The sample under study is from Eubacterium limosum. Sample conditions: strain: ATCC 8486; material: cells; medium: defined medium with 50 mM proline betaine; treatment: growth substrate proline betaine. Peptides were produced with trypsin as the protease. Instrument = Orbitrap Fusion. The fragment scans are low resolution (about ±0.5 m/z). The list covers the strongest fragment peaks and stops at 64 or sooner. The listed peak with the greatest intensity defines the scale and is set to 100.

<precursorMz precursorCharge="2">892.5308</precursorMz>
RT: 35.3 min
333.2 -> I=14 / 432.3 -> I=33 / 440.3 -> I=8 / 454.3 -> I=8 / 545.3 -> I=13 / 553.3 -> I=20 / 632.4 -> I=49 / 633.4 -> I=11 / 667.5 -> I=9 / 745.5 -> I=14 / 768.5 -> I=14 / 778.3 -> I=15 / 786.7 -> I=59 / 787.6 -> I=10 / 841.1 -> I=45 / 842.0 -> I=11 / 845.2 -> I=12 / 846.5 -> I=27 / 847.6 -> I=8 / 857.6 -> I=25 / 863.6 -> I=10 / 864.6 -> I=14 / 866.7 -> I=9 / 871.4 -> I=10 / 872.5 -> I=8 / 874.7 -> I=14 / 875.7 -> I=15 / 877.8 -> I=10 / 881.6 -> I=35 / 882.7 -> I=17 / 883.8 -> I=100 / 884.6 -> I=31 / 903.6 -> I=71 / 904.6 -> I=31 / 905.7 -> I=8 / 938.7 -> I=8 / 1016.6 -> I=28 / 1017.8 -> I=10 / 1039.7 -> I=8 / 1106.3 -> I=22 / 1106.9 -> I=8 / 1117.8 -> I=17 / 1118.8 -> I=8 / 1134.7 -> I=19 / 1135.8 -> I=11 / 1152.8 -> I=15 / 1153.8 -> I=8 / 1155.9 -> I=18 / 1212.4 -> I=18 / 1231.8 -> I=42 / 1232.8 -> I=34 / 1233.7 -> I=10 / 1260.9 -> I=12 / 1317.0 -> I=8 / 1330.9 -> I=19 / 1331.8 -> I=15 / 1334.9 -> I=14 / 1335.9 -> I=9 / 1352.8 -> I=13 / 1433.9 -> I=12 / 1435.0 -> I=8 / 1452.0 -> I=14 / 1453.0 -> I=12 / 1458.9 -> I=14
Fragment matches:
m/z 333.2: y3
m/z 432.3: y4
m/z 545.3: y5
m/z 632.4: y6
m/z 745.5: y7
m/z 846.5: y8
m/z 903.6: y9
m/z 1016.6: y10
m/z 1117.8: y11
m/z 1231.8: y12
m/z 1330.9: y13
m/z 1458.9: y15
m/z 786.7: y16++
m/z 454.3: b5
m/z 553.3: b6
m/z 667.5: b7
m/z 768.5: b8
m/z 881.6: b9
m/z 938.7: b10
m/z 1039.7: b11
m/z 1152.8: b12
m/z 1352.8: b14
m/z 1452.0: b15
m/z 863.6: b9-H2O
m/z 864.6: b9-NH3
m/z 1134.7: b12-H2O
m/z 1334.9: b14-H2O
m/z 1433.9: b15-H2O
m/z 883.8: p-H2O++
m/z 633.4: y6 isotope
m/z 847.6: y8 isotope
m/z 882.7: b9 isotope
m/z 904.6: y9 isotope
m/z 1017.8: y10 isotope
m/z 1118.8: y11 isotope
m/z 1135.8: b12-H2O isotope
m/z 1153.8: b12 isotope
m/z 1232.8: y12 isotope
m/z 1331.8: y13 isotope
m/z 1453.0: b15 isotope
First choice: VILGAVNTLGTLSIVADK (confidence 0.99)
Modifications: none | Molecular formula: C80H142N20O25 | Intensity explained: 72% | Cleavages seen: 13 of 17 | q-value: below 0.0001